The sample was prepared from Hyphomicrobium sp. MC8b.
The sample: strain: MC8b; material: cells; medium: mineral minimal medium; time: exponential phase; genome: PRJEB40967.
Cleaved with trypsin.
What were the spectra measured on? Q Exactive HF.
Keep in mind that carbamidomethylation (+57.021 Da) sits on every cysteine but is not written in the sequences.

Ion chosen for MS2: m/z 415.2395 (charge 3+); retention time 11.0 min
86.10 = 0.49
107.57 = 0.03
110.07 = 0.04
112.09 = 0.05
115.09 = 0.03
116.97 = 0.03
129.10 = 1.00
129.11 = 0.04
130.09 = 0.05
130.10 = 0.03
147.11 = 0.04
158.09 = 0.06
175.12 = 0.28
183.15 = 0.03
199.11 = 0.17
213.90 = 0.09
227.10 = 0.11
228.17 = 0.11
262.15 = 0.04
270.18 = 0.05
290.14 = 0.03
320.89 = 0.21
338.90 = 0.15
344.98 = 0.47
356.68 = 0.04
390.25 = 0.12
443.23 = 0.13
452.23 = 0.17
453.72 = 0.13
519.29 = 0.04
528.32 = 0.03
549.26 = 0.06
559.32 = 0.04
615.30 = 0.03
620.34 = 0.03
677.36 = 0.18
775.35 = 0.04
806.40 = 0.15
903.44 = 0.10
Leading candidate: VKIPEGTESRK (prob. 99%)
Mods: none
Elemental formula: C53H94N16O18
Calculated mass: 1242.6932 Da
Precursor error: +2.8 ppm
Cleavages seen: 8 of 10
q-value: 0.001
Measured neutral mass: 1242.697 Da
Order not fixed by the main ion series: V1-K2, S9-R10
What each peak is: 86.10 [imm(L/I)], 112.09 [imm(R-NH3)], 129.10 [y1-H2O], 129.11 [imm(R)], 130.09 [y1-NH3], 147.11 [y1], 228.17 [b2], 390.25 [y3], 452.23 [y8²⁺], 519.29 [y4], 620.34 [y5], 677.36 [y6], 806.40 [y7], 903.44 [y8]